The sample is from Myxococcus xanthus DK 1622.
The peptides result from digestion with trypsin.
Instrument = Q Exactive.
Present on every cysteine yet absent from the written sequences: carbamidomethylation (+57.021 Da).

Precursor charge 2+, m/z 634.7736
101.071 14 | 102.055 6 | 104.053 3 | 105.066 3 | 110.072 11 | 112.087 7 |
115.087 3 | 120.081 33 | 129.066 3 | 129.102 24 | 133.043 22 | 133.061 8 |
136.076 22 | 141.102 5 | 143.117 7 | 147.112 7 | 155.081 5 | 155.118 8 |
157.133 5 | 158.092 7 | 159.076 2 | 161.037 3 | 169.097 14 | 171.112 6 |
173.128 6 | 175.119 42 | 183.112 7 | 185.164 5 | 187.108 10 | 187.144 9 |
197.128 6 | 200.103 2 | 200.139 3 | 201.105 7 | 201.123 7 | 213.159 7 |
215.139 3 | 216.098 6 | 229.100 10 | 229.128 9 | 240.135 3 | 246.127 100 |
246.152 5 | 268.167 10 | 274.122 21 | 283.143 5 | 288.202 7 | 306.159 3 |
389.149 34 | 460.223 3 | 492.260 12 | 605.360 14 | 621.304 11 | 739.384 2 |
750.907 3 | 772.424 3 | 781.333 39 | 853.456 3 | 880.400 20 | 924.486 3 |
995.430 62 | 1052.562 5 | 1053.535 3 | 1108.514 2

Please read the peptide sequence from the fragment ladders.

The neutral mass calculated from the precursor m/z 634.7736 and charge 2+ is 1267.533 Da.

The y ladder begins at 19.018 (water plus a proton) and is read from the C-terminus:
y1 175.119: +156.101 = R
y2 306.159: +131.040 = M
y4 492.260: +186.101 = a gap that may be S + V (this step gives no order)
y5 621.304: +129.044 = E
y6 781.333: +160.029 = C(+57.02)
y7 880.400: +99.067 = V
y8 995.430: +115.030 = D
y9 1108.514: +113.084 = L/I
Taking the last y ion from MH+ leaves 160.03 = C(+57.02)

Here is the b series, read from the N-terminus and starting from a proton (1.007):
b2 274.122: +273.115 = a gap that may be C(+57.02) + L/I, or S + W (this step gives no order)
b3 389.149: +115.027 = D

That gives CLDVCE[186.101]MR; these steps do not settle the rest. Any L could be I.

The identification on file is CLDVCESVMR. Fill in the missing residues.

186.101 Da is SV, whose residues add up to 186.100.
The whole peptide comes to 1267.536 Da, against 1267.533 measured.

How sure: 99%
Peak annotations: {"102.055": "immonium E", "104.053": "immonium M", "112.087": "immonium R-NH3", "133.043": "a1", "158.092": "y1-NH3", "169.097": "internal-SV-H2O", "175.119": "y1", "187.108": "internal-SV", "246.127": "a2", "274.122": "b2", "306.159": "y2", "389.149": "b3", "492.260": "y4", "621.304": "y5", "781.333": "y6", "880.400": "y7", "995.430": "y8", "1108.514": "y9"}